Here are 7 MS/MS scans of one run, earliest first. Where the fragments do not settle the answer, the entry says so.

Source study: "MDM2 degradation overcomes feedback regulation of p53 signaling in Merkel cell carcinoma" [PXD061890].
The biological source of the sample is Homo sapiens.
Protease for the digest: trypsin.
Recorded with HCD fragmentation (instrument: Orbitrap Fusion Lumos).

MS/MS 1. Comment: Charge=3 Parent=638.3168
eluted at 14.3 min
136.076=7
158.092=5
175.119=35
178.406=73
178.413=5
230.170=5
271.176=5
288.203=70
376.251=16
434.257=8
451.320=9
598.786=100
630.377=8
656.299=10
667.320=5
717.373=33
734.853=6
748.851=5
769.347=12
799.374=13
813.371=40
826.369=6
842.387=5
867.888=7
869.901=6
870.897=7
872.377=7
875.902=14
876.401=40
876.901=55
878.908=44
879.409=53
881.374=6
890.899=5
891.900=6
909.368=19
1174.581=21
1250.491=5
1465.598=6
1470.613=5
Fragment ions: 175.119 [y_1] | 288.203 [y_2] | 1174.581 [y_11] | 656.299 [y_12(2+)] | 769.347 [y_14(2+)] | 376.251 [b_1] | 158.092 [y_1-17] | 271.176 [y_2-17] | 136.076 [Imm-Y]
Plausible peptides:
* [+304.2071]-APEDAGPQPGSYEIR with a sodium ion in place of a proton (+21.982 Da) (unlocalised) - possible, 40%

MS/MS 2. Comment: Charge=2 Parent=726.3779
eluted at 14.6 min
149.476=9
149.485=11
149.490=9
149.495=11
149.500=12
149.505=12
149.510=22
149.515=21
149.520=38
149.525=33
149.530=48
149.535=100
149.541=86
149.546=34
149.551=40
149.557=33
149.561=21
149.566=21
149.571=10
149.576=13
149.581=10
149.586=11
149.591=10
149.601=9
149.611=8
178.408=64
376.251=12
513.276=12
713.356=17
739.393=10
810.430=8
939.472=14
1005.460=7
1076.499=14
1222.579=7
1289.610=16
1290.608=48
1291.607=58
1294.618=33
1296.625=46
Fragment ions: 513.276 [y_5] | 713.356 [y_7] | 1005.460 [y_9] | 1076.499 [y_10] | 376.251 [b_1] | 739.393 [b_4] | 810.430 [b_5] | 939.472 [b_6]
Plausible peptides:
* [+304.2071]-AAYEAELGD[-18.0106]AR - unlikely, 35%

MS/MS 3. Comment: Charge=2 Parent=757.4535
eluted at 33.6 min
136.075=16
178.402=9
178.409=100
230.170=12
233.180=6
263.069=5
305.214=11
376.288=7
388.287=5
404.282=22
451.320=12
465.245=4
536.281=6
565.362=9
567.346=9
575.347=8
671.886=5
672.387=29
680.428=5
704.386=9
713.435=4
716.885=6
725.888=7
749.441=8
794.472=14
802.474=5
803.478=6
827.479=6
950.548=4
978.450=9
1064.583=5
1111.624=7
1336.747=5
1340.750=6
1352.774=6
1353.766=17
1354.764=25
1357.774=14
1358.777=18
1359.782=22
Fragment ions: 451.320 [y_1] | 565.362 [y_2] | 404.282 [b_1] | 575.347 [b_3] | 802.474 [b_5] | 376.288 [a_1] | 305.214 [whole tag]
Plausible peptides:
* [+304.2071]-VGNLNFNK[+304.2071] - likely, 75%

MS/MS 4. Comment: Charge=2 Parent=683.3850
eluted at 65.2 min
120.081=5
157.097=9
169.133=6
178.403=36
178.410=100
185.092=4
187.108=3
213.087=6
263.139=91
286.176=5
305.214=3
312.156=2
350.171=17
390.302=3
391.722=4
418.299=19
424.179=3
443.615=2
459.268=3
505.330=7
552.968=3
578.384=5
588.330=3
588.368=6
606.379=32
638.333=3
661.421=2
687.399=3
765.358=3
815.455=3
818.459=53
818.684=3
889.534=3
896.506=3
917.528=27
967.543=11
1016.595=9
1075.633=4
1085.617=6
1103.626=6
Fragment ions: 263.139 [y_2] | 350.171 [y_3] | 418.299 [b_1] | 505.330 [b_2] | 606.379 [b_3] | 818.459 [b_5] | 917.528 [b_6] | 1016.595 [b_7] | 1103.626 [b_8] | 588.368 [b_3-18] | 1085.617 [b_8-18] | 390.302 [a_1] | 578.384 [a_3] | 889.534 [a_6] | 1075.633 [a_8] | 157.097 [int. SP-28] | 185.092 [int. SP] | 187.108 [int. VS] | 213.087 [int. PD] | 286.176 [int. VVS] | 312.156 [int. PDV] | 120.081 [Imm-F] | 305.214 [whole tag]
Plausible peptides:
* [+304.2071]-LSTPDVVSPF - confident, 99%
Error: +3.1 ppm
From protein: Nucleoporin NDC1 (NDC1, Q9BTX1)
Protein positions: 438-447
Termini: one end was not made by the enzyme
Stretches of unproven order: P4-D5, P9-F10

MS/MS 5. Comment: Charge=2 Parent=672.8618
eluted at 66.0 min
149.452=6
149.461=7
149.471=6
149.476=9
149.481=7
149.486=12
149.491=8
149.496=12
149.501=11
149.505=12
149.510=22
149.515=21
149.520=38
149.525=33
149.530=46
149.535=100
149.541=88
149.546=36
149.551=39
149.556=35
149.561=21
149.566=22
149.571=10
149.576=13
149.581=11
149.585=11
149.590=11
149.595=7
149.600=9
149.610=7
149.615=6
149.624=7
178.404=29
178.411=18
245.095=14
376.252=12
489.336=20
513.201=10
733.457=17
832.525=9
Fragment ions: 513.201 [y_4] | 376.252 [b_1] | 489.336 [b_2] | 733.457 [b_4] | 832.525 [b_5]
Plausible peptides:
* [+304.2071]-ALPFVPM[+15.9949]SY - possible, 40%

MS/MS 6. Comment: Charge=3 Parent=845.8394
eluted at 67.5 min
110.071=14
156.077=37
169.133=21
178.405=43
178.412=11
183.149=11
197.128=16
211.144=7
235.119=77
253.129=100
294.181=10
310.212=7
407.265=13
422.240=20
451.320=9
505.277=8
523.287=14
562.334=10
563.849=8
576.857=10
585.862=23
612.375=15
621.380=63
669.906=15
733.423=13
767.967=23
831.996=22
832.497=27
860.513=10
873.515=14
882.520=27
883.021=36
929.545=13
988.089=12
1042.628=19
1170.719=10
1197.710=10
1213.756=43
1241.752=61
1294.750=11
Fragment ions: 156.077 [y_1] | 253.129 [y_2] | 562.334 [y_5] | 873.515 [y_8] | 1294.750 [y_12] | 1170.719 [b_8] | 585.862 [b_8(2+)] | 1241.752 [b_9] | 621.380 [b_9(2+)] | 669.906 [b_10(2+)] | 767.967 [b_12(2+)] | 831.996 [b_13(2+)] | 882.520 [b_14(2+)] | 235.119 [y_2-18] | 576.857 [b_8-18(2+)] | 612.375 [b_9-18(2+)] | 1213.756 [a_9] | 169.133 [int. PV-28] | 183.149 [int. PI-28] | 197.128 [int. PV] | 211.144 [int. PI] | 294.181 [int. PPV] | 310.212 [int. LPV] | 407.265 [int. PLPV] | 422.240 [int. PPVQ] | 523.287 [int. PPVQT] | 110.071 [Imm-H] | 832.497 [b_13(2+) iso1] | 883.021 [b_14(2+) iso1]
Plausible peptides:
* [+304.2071]-RPIPISTTAPPVQTPLPVIPH - probable, 90%
Error: +2.1 ppm
From protein: LIM domain-binding protein 3 (LDB3, O75112)
Protein positions: 85-105
Termini: one end was not made by the enzyme
Stretches of unproven order: R1-T8, P11-V12, P15-L16, P17-I19

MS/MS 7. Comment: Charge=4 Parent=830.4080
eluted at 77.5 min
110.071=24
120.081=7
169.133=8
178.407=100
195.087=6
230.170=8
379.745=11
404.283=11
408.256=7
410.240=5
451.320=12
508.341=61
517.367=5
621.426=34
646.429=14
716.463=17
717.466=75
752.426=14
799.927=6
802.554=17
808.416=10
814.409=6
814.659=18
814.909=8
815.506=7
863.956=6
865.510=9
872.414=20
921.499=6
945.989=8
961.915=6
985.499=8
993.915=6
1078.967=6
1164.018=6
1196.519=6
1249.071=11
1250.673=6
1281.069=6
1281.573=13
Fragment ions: 451.320 [y_1] | 508.341 [y_2] | 621.426 [y_3] | 379.745 [y_4(2+)] | 815.506 [y_5] | 408.256 [y_5(2+)] | 799.927 [y_12(2+)] | 863.956 [y_13(2+)] | 872.414 [b_5] | 985.499 [b_6] | 808.416 [b_5-64] | 921.499 [b_6-64] | 814.409 [precursor-64(4+)] | 110.071 [Imm-H] | 120.081 [Imm-F] | 814.659 [precursor-64(4+) iso1] | 814.909 [precursor-64(4+) iso2]
Plausible peptides:
* [+304.2071]-M[+15.9949]SFGEIEEDAYQEDLGFSLGHLGK[+304.2071] with a sodium ion in place of a proton (+21.982 Da); the site is not settled - possible, 40%